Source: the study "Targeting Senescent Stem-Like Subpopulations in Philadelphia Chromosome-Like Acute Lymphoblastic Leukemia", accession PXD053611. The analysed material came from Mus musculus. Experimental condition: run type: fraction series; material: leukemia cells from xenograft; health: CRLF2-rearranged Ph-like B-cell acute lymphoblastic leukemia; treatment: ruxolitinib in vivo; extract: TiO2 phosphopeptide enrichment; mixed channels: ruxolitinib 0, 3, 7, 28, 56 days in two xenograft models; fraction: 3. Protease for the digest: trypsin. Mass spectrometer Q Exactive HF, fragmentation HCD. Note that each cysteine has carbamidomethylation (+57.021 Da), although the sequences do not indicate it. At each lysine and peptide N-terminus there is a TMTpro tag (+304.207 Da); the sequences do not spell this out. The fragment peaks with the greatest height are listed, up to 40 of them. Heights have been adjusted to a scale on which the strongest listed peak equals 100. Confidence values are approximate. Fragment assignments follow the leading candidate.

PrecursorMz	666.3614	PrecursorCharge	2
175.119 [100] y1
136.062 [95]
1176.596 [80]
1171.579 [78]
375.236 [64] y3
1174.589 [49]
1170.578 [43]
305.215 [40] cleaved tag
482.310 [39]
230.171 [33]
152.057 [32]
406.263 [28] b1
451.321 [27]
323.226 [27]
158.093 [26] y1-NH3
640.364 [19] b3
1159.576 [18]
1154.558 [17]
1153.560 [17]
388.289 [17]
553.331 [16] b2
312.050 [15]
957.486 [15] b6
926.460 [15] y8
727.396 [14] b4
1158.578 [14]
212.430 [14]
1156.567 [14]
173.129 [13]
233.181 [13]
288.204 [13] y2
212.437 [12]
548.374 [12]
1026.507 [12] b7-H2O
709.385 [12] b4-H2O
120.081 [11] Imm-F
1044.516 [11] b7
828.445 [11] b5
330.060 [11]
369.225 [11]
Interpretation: TFSSTESLR, probability 99%
Modified residues: only the fixed ones
Intensity explained: 37%
Cleavages seen: 8 of 8
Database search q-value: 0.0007
From protein: Golgin subfamily A member 2 (Golga2, Q921M4)
Location: 117-125
Protein's organism: Mus musculus